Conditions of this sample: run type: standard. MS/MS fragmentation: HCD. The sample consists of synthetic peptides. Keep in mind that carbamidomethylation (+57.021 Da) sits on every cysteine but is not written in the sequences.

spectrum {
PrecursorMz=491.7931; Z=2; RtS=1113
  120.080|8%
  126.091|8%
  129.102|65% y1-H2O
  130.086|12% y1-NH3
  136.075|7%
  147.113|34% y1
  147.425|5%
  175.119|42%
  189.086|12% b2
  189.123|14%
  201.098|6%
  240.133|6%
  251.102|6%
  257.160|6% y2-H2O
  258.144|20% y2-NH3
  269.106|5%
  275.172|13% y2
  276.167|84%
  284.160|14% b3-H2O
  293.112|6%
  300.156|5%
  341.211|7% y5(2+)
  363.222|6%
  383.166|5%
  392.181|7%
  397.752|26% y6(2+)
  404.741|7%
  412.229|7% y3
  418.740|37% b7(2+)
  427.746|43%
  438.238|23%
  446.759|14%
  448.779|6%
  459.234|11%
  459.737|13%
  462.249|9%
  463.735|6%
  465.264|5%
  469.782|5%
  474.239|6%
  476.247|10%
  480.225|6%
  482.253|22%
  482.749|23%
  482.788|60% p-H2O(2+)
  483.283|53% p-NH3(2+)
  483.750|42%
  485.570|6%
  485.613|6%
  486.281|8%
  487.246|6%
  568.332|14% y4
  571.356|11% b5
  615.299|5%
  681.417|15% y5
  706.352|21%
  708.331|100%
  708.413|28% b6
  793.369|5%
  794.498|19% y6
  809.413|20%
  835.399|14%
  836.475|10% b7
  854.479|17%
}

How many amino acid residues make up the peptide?
Peptide length = 8 residues.

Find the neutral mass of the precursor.
With 1.00728 as the proton mass, (m/z − 1.00728) × 2 = 981.572 Da.

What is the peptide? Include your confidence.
{"STLIRHQK": 0.99}

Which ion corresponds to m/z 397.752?
m/z 397.752, ion y6(2+), the last 6 residues (LIRHQK), charge 2+.

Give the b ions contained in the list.
b2, b5, b6 and b7.

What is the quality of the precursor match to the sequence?
The mass error is -0.3 ppm, as the calculated m/z is 491.7933.

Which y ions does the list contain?
y1, y2, y3, y4, y5 and y6.